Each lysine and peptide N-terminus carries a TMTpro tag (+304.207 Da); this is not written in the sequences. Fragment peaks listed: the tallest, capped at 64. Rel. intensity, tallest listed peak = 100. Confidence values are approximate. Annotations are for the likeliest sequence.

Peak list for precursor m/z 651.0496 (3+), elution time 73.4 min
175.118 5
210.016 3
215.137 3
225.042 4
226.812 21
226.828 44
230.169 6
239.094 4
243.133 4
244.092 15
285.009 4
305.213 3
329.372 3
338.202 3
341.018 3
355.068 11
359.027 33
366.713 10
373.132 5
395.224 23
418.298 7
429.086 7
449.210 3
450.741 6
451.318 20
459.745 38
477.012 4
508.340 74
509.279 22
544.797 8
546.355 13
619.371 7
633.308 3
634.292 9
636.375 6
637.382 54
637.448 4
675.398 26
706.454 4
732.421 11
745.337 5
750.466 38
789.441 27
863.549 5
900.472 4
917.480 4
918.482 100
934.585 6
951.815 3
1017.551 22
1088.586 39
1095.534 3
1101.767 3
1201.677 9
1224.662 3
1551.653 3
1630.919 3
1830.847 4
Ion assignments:
y1	451.32
y2	508.34
y3	637.38
y4	750.47
y5	863.55
y6	934.59
b1	418.30
b3	546.36
b4	675.40
b5	732.42
b6	789.44
b7	918.48
b8	1017.55
b9	1088.59
b10	1201.68
y3-H2O	619.37
b7-H2O	900.47
int. IE-CO	215.14
int. IE	243.13
int. EGG	244.09
int. EGGE	373.13
whole tag	305.21
Proposed sequence: LGAEGGEVAIIEGK (high)
Chemical formula: C74[13C]14H149N17[15N]4O27
Theoretical neutral mass: 1950.1283 Da
Intensity explained: 60%
Cleavages seen: 12 of 13
Neutral mass: 1950.127 Da

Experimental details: Enzyme used for proteolysis: trypsin. Instrument of acquisition: Orbitrap Fusion Lumos.